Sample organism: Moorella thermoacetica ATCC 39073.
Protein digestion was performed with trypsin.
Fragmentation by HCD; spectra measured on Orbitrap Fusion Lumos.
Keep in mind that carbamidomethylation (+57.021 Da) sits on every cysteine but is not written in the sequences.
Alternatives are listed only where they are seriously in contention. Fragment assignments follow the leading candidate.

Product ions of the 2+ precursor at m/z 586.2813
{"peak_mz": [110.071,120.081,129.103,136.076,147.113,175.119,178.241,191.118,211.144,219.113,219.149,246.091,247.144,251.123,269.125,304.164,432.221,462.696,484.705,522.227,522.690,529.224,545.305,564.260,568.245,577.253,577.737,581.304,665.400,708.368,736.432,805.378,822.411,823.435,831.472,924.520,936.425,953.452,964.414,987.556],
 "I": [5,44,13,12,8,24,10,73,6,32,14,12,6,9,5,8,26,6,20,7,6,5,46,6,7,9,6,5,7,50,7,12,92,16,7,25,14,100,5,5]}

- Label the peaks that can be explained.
  y(1) +R 175.119, y(2) +E 304.164, y(3) +Q 432.221, y(4) +L 545.305, y(5) +Y 708.368, y(6) +N 822.411, y(7) +M 953.452, b(2) +AF 219.113, y(6)-NH3 805.378, y(7)-NH3 936.425, a(2) 191.118, int(MN) 246.091, immonium F 120.081, immonium Y 136.076

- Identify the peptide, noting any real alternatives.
  AFMNYLQER
Confidence: 0.99
Other candidates: none